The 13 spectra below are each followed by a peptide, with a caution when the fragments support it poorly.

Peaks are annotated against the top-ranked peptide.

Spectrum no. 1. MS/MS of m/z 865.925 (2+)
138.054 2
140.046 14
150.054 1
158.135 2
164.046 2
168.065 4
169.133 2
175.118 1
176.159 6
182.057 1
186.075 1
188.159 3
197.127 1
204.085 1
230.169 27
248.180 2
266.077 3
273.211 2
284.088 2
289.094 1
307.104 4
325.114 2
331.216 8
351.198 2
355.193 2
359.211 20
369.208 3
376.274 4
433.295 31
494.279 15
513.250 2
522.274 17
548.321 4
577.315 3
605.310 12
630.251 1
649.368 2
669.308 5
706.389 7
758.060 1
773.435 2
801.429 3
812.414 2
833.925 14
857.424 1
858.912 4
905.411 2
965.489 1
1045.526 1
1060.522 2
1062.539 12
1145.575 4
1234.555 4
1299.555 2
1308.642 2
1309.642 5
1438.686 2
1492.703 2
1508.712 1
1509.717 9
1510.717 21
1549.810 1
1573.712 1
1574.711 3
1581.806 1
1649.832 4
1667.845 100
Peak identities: y2 433.295, cleaved tag 230.169, b1 359.211, b2 522.274, a2 494.279, precursor-CH4SO++ 833.925, y8 1062.539, b3-CH4SO 605.310, a1 331.216, y5 706.389, b3 669.308, b9-CH4SO 1234.555, y3 548.321, y9-CH4SO 1145.575, y1 376.274, b5-CH4SO 801.429, y10-CH4SO 1308.642, y4 649.368, y7 965.489, internal PVC(+57.02)GTD 630.251
Assignment: (+229.16)-EYM(+15.99)PVC(+57.02)GTDGK(+229.16) (99%)
Explained intensity: 44%; Taxon: Nematostella vectensis; Stretches of unproven order: V5-C6

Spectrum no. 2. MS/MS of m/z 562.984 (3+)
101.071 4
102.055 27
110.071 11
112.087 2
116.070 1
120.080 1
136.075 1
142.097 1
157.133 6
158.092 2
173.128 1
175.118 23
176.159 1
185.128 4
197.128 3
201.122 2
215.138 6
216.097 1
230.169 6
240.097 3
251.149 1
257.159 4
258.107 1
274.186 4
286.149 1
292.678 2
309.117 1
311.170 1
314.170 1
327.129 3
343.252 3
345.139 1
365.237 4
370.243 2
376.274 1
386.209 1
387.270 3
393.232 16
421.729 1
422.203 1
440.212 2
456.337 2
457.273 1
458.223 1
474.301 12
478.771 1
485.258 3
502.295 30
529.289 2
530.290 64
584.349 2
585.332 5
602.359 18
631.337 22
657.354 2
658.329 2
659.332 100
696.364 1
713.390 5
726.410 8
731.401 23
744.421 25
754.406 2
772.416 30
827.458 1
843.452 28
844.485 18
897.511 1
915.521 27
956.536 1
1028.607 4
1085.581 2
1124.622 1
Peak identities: b2 530.290, a2 502.295, imm(E) 102.055, y6 731.401, y1 175.118, y5 602.359, y7 844.485, b1 393.232, imm(H) 110.071, b4 726.410, cleaved tag 230.169, y5-NH3 585.332, y6-H2O 713.390, a1 365.237, internal ENT-H2O 327.129, y3 387.270, y5-H2O 584.349, y1-NH3 158.092, y5-H2O++ 292.678, imm(R-NH3) 112.087, y3-NH3 370.243, internal ENT 345.139, imm(Y) 136.075, y7-NH3 827.458, internal IENT 458.223
Assignment: (+229.16)-YHPVDIENTVIR isolated at M+2 (85%)
Explained intensity: 46%; Taxon: Nematostella vectensis; Stretches of unproven order: P3-V4, N8-T9, V10-I11

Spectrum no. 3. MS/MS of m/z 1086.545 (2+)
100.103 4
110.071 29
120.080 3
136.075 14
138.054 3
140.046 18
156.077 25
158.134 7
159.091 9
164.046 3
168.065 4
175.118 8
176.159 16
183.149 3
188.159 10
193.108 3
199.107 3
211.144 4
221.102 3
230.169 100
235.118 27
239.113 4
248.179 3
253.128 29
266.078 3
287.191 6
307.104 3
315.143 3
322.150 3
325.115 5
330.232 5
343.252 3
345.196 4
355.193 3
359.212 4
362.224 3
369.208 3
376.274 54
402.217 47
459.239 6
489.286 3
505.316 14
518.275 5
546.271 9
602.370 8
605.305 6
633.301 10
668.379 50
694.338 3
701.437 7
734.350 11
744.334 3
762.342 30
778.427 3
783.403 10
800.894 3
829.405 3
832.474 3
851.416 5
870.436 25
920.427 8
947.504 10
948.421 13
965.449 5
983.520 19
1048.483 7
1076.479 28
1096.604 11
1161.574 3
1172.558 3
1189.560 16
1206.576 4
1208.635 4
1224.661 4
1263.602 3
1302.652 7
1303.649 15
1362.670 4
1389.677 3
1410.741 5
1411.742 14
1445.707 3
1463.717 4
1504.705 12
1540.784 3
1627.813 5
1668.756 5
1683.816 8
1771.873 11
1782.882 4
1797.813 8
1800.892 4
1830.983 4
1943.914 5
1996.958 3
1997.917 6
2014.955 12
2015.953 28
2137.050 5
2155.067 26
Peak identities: cleaved tag 230.169, y1 376.274, y3 668.379, b2 402.217, b6 762.342, b8 1076.479, y5 870.436, y6 983.520, b9 1189.560, y2 505.316, imm(Y) 136.075, b7 948.421, b12 1504.705, a6 734.350, y7 1096.604, y4 783.403, b5 633.301, imm(W) 159.091, b4 546.271, a7 920.427, b10 1302.652, a8 1048.483, b3 459.239, a5 605.305, b1 287.191, y9 1410.741, a4 518.275, y8 1224.661, b11 1389.677, b6-H2O 744.334, a9 1161.574
Assignment: (+229.16)-GDGSSEWQLLSDYEK(+229.16) (99%)
Explained intensity: 53%; Taxon: Nematostella vectensis; Stretches of unproven order: none

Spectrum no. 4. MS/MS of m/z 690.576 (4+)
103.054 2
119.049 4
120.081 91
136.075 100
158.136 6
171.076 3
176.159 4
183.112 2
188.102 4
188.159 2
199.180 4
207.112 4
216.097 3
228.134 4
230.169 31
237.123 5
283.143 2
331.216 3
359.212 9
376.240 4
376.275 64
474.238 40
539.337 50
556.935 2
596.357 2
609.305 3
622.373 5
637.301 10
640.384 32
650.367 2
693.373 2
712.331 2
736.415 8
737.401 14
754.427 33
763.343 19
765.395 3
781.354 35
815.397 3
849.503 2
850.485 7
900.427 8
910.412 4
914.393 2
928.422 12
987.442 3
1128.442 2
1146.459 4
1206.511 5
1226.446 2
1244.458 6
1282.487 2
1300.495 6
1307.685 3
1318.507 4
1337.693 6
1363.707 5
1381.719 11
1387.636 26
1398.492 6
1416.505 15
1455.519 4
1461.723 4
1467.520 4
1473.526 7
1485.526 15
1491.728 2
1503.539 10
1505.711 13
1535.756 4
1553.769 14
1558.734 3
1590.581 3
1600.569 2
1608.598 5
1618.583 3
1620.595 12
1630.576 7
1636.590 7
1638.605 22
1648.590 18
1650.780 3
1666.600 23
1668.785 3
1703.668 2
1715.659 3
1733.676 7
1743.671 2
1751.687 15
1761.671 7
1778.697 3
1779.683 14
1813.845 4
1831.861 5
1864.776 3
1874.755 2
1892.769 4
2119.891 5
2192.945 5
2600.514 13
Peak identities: imm(Y) 136.075, imm(F) 120.081, y1 376.275, y2 539.337, b2 474.238, b5 781.354, y4 754.427, y3 640.384, cleaved tag 230.169, b12 1666.600, a12 1638.605, b5-H2O 763.343, b12-H2O 1648.590, b11-H2O 1485.526, a13 1751.687, b10 1416.505, y11 1553.769, b13 1779.683, y4-NH3 737.401, b6 928.422, b11 1503.539, b3 637.301, b1 359.212, y4-H2O 736.415, a6 900.427, b13-H2O 1761.671, y5-NH3 850.485, b10-H2O 1398.492, b8 1206.511, y3-H2O 622.373, y13 1831.861, b16 2119.891, internal LN 228.134, b6-H2O 910.412, y11-H2O 1535.756, b14 1892.769, internal NT-CO 188.102, y13-H2O 1813.845, y12 1668.785, y12-H2O 1650.780, a3 609.305, a1 331.216, a14 1864.776, internal NT 216.097, b14-H2O 1874.755, y5-H2O 849.503
Assignment: (+229.16)-EDYGSFYDGDSYIILNTYK(+229.16) plus a calcium ion in place of two protons (+37.947 Da), site not determined (90%)
Taxon: Nematostella vectensis

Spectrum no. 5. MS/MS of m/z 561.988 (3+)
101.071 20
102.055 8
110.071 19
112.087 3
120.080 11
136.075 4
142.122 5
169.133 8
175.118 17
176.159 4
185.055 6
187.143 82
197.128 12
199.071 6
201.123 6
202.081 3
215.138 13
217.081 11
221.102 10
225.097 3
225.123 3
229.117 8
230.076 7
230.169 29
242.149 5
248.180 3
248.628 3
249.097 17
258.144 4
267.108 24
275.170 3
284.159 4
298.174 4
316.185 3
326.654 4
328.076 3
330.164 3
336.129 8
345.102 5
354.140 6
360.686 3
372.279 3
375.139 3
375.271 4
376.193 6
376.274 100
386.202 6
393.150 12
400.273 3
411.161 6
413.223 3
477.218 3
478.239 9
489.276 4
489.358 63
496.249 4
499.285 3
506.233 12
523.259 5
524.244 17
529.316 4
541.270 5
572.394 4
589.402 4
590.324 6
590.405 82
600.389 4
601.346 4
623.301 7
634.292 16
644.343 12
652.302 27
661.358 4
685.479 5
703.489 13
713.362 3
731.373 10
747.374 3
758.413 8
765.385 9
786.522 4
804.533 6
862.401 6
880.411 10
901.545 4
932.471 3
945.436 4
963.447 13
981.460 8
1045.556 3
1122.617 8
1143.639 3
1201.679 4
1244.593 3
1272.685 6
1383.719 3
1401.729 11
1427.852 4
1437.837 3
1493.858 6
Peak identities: y1 376.274, y3 590.405, internal TL-CO 187.143, y2 489.358, cleaved tag 230.169, b6 652.302, b2 267.108, imm(Q) 101.071, imm(H) 110.071, b5 524.244, b2-H2O 249.097, b6-H2O 634.292, internal TL 215.138, y4 703.489, b9-H2O 963.447, b4-H2O 393.150, internal TL-H2O 197.128, b5-H2O 506.233, internal DT 217.081, b8 880.411, b7 765.385, internal LD 229.117, b9 981.460, b3-H2O 336.129, a1 102.055, b3 354.140, b4 411.161, y5 804.533, internal SGLQ 386.202, internal DT-H2O 199.071, internal LD-CO 201.123, b8-H2O 862.401, y4-H2O 685.479, internal LQ 242.149, a5 496.249, y3-H2O 572.394, b6++ 326.654, internal SGL 258.144, y5-H2O 786.522, y6-H2O 901.545, internal TLT-H2O 298.174, internal LDT 330.164, internal HS 225.097, b7-H2O 747.374, internal TLT 316.185
Assignment: EHSGLQLDTLTLK(+229.16) (99%)
Explained intensity: 72%; Taxon: Nematostella vectensis; Stretches of unproven order: E1-H2

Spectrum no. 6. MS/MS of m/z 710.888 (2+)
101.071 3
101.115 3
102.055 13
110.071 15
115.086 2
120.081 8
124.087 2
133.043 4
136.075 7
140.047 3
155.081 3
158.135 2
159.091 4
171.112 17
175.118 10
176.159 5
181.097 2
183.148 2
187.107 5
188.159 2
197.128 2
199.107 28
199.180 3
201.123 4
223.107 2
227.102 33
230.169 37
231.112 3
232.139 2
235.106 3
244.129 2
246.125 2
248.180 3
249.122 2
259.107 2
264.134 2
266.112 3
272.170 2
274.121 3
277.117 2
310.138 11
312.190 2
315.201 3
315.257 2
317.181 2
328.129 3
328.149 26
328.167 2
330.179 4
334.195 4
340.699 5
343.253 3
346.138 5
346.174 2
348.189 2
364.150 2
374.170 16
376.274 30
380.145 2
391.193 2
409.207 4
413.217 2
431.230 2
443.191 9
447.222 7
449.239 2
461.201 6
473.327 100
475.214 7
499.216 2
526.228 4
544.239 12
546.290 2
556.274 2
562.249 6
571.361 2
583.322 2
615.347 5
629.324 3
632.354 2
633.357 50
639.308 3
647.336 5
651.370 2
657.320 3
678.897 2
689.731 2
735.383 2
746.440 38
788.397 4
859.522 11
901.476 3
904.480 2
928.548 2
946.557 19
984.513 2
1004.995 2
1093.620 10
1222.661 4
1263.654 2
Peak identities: y2 473.327, y3 633.357, y4 746.440, cleaved tag 230.169, internal PE 227.102, y1 376.274, b2 199.107, b3 328.149, y6 946.557, a2 171.112, internal PEF 374.170, imm(E) 102.055, b5-H2O 544.239, y5 859.522, b3-H2O 310.138, y7 1093.620, imm(F) 120.081, b4 475.214, a4 447.222, b5 562.249, internal PEFS 461.201, y3-H2O 615.347, internal EFS-H2O 346.138, imm(C(cam)) 133.043, internal SI 201.123, y8 1222.661, internal FSI-H2O 330.179, internal IC(+57.02) 274.121, b6-H2O 657.320, internal FS 235.106, internal EF-H2O 259.107, internal EF-CO 249.122, y6-H2O 928.548, internal EF 277.117, internal FSI 348.189, internal EFS 364.150, b2-H2O 181.097, internal IC(+57.02)-CO 246.125
Assignment: TPEFSIIC(+57.02)PK(+229.16) (99%)
Explained intensity: 74%; Taxon: Nematostella vectensis; Stretches of unproven order: T1-P2

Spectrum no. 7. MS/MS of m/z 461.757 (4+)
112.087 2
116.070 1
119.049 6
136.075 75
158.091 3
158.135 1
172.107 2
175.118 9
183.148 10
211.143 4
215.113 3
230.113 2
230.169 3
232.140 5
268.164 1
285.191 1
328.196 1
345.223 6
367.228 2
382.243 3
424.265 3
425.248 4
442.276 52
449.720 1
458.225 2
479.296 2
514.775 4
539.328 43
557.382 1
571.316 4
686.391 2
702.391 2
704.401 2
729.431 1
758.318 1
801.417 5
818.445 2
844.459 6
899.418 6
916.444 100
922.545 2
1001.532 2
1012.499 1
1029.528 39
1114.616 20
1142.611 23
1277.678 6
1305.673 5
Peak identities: b5 916.444, imm(Y) 136.075, y4 442.276, y5 539.328, b6 1029.528, b7 1142.611, a7 1114.616, internal PI-CO 183.148, y1 175.118, a8 1277.678, y3 345.223, b5-NH3 899.418, y2 232.140, b8 1305.673, b4 801.417, internal PI 211.143, y4-NH3 425.248, cleaved tag 230.169, y4-H2O 424.265, y2-NH3 215.113, y1-NH3 158.091, a6 1001.532, b1 367.228, y6 702.391, imm(R-NH3) 112.087, b3 686.391, y3-NH3 328.196, internal PIG 268.164, b5-H2O++ 449.720, b6-NH3 1012.499
Assignment: (+229.16)-HYRDN(+0.98)LIYPPIGR (98%)
Explained intensity: 91%; Taxon: Nematostella vectensis; Stretches of unproven order: Y2-R3

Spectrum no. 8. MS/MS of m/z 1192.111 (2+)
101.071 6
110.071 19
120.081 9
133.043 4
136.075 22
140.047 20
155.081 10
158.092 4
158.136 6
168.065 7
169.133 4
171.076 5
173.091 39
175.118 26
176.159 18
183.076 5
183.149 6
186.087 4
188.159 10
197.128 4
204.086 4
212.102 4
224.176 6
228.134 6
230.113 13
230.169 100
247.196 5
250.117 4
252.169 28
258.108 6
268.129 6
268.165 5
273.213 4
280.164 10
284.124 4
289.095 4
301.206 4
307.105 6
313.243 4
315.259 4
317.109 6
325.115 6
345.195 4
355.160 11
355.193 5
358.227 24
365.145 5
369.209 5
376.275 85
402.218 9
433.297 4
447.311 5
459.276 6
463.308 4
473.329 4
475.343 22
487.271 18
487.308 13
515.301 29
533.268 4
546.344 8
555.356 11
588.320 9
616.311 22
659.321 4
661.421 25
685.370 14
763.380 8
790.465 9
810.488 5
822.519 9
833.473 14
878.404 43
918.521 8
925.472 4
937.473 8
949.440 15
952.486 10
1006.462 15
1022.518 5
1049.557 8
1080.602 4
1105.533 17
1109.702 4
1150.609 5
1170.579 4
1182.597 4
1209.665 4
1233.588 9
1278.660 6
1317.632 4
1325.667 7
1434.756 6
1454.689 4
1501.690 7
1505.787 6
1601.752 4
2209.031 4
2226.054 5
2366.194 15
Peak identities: cleaved tag 230.169, y1 376.275, b5 878.404, y3 661.421, b1 358.227, b3 616.311, y2 475.343, b2 487.271, b8 1105.533, b7 1006.462, b6 949.440, y4 790.465, imm(F) 120.081, b9 1233.588, a3 588.320, y5 918.521, b4 763.380, y6 1049.557, internal AGV 228.134, y11 1505.787, y10 1434.756, imm(Q) 101.071, y8 1278.660, a2 459.276, y7 1150.609
Assignment: (+229.16)-QEEFN(+0.98)AGVQTMQEWVK(+229.16) (90%)
Explained intensity: 44%; Taxon: Nematostella vectensis; Stretches of unproven order: none

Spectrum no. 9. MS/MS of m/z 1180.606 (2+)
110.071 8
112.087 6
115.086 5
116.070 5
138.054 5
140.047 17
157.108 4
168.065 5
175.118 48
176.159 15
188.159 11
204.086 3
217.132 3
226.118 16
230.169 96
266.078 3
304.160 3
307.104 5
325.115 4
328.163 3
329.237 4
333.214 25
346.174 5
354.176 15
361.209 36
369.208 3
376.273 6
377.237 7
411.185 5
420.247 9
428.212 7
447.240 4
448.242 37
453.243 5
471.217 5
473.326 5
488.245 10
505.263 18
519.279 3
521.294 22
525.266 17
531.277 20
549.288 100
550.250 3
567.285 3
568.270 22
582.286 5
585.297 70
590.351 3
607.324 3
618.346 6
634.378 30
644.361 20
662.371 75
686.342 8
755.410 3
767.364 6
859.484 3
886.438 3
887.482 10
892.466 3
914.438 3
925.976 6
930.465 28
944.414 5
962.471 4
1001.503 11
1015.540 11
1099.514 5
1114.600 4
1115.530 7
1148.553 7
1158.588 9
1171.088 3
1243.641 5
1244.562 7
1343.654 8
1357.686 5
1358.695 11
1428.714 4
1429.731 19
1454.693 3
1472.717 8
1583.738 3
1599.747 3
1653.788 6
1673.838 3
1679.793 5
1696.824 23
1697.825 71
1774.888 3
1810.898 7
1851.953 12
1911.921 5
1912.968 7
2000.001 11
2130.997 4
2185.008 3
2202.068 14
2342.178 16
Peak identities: b3 549.288, cleaved tag 230.169, b4 662.371, y15 M+1 1697.825, y5 585.297, y1 175.118, b2 448.242, b1 361.209, a4 634.378, y8 930.465, a1 333.214, y15 1696.824, a3 521.294, y5-NH3 568.270, b3-H2O 531.277, b4-H2O 644.361, internal PQ 226.118, internal PQQ 354.176, y9 1001.503, b10 M+1 1358.695, b7 1015.540, y4 488.245, b6 887.482, a2 420.247, y12 1343.654, y6 686.342, imm(R-NH3) 112.087, b10 1357.686, internal PFT 346.174, y15-NH3 1679.793, internal PQQV 453.243, internal PQQVE 582.286, y4-NH3 471.217, b9 1243.641, internal PPSE 411.185, b8 1114.600, y1-H2O 157.108, y2 304.160, y5-H2O 567.285, y13-NH3 1454.693, precursor-NH3++ 1171.088, a6 859.484, internal PFT-H2O 328.163
Assignment: (+229.16)-MSTLPQQVENAPFTPPSER isolated at M+2 (98%)
Explained intensity: 71%; Taxon: Nematostella vectensis; Stretches of unproven order: P5-Q6, P12-F13, P16-S17

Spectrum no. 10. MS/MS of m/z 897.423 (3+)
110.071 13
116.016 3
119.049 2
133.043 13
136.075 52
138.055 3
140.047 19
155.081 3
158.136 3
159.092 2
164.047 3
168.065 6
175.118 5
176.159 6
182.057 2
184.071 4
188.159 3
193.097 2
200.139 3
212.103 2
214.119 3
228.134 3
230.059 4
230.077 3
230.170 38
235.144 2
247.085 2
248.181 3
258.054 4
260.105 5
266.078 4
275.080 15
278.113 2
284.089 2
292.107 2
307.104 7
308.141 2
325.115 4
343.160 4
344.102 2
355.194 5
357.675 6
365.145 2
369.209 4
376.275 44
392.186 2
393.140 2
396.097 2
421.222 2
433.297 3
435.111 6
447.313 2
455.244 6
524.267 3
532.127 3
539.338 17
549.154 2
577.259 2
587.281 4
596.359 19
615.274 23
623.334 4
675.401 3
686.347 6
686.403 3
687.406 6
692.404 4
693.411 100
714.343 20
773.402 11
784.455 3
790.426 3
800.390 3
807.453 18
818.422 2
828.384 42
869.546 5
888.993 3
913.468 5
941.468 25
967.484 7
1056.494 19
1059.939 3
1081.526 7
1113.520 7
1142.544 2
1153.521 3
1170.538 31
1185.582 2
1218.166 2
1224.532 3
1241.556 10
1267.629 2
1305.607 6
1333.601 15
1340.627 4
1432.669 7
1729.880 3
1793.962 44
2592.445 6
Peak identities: y4 693.411, imm(Y) 136.075, y1 376.275, b6-NH3 828.384, cleaved tag 230.170, b10-NH3 1170.538, b7-NH3 941.468, b4-NH3 615.274, b5-NH3 714.343, y3 596.359, b8-NH3 1056.494, y5 807.453, y2 539.338, b11-NH3 1333.601, internal C(+57.02)N 275.080, imm(C(cam)) 133.043, y8 1241.556, y7 1081.526, b12-NH3 1432.669, y6 967.484, b9-NH3 1113.520, b3-NH3 455.244, internal C(+57.02)NC(+57.02) 435.111, internal C(+57.02)V 260.105, y9 1340.627, internal NID 343.160, internal DGG 230.077, internal PG 155.081, y8-NH3 1224.532, internal VN 214.119, y5-NH3 790.426, internal NI-CO 200.139, internal NI 228.134, y4-H2O 675.401, internal GGY 278.113, internal C(+57.02)NC(+57.02)N 549.154, internal NP 212.103, internal C(+57.02)N-CO 247.085, internal DGGY 393.140
Assignment: (+229.16)-NGAC(+57.02)VNIDGGYVC(+57.02)NC(+57.02)NPGYK(+229.16) (90%)
Explained intensity: 67%; Taxon: Nematostella vectensis; Stretches of unproven order: N1-Y11

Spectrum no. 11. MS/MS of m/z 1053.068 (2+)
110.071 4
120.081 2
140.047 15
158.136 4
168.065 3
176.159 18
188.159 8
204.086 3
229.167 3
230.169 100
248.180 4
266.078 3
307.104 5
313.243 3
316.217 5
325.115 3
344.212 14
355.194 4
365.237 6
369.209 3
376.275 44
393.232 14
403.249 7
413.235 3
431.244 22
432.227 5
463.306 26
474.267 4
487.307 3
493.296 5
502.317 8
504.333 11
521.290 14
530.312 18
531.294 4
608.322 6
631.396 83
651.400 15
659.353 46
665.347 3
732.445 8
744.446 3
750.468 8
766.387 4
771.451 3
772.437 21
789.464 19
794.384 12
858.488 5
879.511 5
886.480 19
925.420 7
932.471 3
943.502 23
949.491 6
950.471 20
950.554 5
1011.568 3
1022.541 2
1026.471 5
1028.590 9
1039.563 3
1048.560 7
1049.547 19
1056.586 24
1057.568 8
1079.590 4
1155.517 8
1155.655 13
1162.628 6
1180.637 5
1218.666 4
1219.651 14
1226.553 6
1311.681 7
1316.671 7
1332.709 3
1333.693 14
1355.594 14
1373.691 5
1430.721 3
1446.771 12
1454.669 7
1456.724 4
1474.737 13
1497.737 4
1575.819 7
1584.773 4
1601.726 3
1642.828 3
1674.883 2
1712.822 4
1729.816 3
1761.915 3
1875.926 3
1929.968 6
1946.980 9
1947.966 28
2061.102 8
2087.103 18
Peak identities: no ion series assigned
Assignment: unknown

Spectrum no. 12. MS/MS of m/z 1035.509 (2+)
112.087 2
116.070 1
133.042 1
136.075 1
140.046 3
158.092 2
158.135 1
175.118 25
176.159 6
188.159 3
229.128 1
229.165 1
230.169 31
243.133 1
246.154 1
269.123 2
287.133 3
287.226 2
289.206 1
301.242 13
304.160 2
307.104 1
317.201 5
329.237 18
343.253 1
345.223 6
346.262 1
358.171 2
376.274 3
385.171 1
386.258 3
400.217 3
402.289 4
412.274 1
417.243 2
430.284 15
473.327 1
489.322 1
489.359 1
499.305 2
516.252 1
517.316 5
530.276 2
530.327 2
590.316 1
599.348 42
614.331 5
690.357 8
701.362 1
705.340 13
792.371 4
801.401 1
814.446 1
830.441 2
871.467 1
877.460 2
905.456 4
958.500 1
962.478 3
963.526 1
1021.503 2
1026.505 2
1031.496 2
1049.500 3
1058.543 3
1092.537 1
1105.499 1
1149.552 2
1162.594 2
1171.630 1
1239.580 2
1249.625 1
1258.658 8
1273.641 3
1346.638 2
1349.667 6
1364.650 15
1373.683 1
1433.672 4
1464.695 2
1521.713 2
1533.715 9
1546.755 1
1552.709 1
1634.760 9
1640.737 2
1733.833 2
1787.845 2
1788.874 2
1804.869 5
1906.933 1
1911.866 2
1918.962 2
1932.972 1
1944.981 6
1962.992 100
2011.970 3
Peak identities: cleaved tag 230.169, y1 175.118, b2 430.284, y3 345.223, b1 317.201, b3 517.316, a2 402.289, imm(R-NH3) 112.087, b3-H2O 499.305, y1-NH3 158.092, b6 830.441, a3 489.322, a1 289.206, imm(Y) 136.075, b8 1105.499, y2-NH3 229.128, y2 246.154, b2-H2O 412.274, imm(C(cam)) 133.042
Assignment: (+229.16)-SLSPTDC(+57.02)DYN(+0.98)LLDVAR isolated at M+1 (70%); else (+229.16)-SLSPTDC(+57.02)DYNLLDVAR isolated at M+2 (20%)
Taxon: Nematostella vectensis

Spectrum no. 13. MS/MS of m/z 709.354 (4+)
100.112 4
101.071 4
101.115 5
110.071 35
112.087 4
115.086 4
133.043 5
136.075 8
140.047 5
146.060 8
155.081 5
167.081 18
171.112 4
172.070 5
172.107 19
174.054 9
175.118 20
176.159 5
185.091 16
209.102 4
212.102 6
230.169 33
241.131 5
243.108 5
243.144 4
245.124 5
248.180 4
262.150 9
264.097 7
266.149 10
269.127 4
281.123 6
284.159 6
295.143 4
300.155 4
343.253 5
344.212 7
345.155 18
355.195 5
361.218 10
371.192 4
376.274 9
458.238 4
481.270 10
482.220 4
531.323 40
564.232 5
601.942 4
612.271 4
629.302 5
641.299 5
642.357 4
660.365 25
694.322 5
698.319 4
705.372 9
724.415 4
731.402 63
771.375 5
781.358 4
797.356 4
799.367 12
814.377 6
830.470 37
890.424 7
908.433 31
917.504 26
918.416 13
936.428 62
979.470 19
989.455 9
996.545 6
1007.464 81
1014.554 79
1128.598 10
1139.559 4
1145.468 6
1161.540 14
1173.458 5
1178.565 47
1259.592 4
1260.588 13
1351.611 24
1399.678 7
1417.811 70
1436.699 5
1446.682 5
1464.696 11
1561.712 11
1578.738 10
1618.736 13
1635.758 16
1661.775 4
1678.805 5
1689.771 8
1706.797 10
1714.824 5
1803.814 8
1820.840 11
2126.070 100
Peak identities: b7 1007.464, y10 1014.554, y7 731.402, b6 936.428, y5 531.323, y8 830.470, imm(H) 110.071, cleaved tag 230.169, a6 908.433, y9 917.504, y6 660.365, b10 1351.611, y1 175.118, y3-H2O++ 172.107, a7 979.470, internal PGW(+3.99) 345.155, internal PS-H2O 167.081, internal PS 185.091, b13 1635.758, b9 1161.540, b6-H2O 918.416, b13-NH3 1618.736, b5 799.367, b11 1464.696, b12-NH3 1561.712, b15 1820.840, b14 1706.797, b2 481.270, y11 1128.598, internal PSV-H2O 266.149, b12 1578.738, y3 361.218, b7-H2O 989.455, y2 262.150, b14-NH3 1689.771, b15-NH3 1803.814, b1 344.212, internal PSV 284.159, internal NP 212.102, y10-H2O 996.545, internal NG 172.070, internal PGW(+3.99)LNG 629.302, a11 1436.699, internal PG 155.081, internal PSVA 355.195, internal NGA 243.108, b3 641.299, y2-NH3 245.124, a14 1678.805, a5 771.375, imm(C(cam)) 133.043, b11-H2O 1446.682, internal VA 171.112, imm(R-NH3) 112.087, b4 698.319, internal HA 209.102, internal PGW(+3.99)L 458.238, internal AEGI 371.192, y6-H2O 642.357, b5-H2O 781.358, internal VAE 300.155
Assignment: (+229.16)-NHC(+57.02)GTHAPGW(+3.99)LNGANPSVAEGIVSR (90%)
Explained intensity: 70%; Taxon: Nematostella vectensis; Stretches of unproven order: P8-G9, G21-I22

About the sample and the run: This one is from Nematostella vectensis. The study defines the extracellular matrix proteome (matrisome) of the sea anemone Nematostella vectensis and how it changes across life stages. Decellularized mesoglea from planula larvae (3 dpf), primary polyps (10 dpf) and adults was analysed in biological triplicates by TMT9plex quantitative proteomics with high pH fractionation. The peptides result from digestion with trypsin. Source instrument: Q Exactive.